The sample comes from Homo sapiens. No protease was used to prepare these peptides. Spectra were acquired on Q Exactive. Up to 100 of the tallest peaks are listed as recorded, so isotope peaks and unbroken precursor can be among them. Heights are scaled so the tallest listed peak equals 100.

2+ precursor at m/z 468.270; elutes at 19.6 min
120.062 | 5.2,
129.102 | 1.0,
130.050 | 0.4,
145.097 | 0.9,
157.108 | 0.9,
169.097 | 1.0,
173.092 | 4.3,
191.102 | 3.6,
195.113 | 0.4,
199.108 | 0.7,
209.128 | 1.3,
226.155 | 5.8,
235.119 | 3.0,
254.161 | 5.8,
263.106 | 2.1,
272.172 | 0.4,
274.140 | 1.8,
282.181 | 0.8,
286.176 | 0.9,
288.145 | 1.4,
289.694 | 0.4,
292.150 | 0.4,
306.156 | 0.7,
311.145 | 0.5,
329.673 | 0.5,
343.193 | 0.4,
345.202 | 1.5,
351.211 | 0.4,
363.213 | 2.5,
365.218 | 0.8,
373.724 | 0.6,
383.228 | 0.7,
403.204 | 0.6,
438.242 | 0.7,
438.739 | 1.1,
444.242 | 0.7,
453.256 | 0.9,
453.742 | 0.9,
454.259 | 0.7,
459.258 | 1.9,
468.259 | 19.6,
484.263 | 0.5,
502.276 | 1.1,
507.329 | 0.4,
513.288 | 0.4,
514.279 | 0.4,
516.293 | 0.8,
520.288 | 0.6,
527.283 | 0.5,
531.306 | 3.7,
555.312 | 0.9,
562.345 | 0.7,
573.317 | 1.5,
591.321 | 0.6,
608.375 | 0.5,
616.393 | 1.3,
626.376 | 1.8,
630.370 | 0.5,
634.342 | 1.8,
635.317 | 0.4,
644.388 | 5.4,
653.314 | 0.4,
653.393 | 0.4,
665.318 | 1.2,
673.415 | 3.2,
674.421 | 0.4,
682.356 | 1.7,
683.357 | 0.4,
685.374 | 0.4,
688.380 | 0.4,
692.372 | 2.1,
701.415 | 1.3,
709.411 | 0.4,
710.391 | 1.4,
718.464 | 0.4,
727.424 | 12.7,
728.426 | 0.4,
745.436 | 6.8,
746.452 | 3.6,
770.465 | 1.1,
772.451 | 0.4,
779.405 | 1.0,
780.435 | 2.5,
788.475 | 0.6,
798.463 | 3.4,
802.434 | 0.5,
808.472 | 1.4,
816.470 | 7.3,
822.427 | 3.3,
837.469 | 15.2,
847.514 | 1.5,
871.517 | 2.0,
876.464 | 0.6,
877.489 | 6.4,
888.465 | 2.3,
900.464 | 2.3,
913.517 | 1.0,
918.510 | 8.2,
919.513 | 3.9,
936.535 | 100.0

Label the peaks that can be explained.
173.092 -> y_2-18, 191.102 -> y_2, 209.128 -> b_2-17, 226.155 -> b_2, 274.140 -> y_3-18, 282.181 -> internal-PAI, 286.176 -> internal-AIT, 292.150 -> y_3, 306.156 -> internal-HPA, 345.202 -> b_3-18, 363.213 -> b_3, 383.228 -> internal-PAIT, 513.288 -> b_5-18, 514.279 -> b_5-17, 516.293 -> internal-PHPAI, 531.306 -> b_5, 555.312 -> y_6-18, 616.393 -> a_6, 626.376 -> b_6-18, 644.388 -> b_6, 692.372 -> y_7-18, 727.424 -> b_7-18, 728.426 -> b_7-18 M+1, 745.436 -> b_7, 788.475 -> a_8, 798.463 -> b_8-18, 816.470 -> b_8

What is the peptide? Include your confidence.
KPHPAITAT, very strong, 98%

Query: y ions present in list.
y2 and y3.

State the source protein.
Integrator complex subunit 3 (INTS3, Q68E01), residues 425 to 433.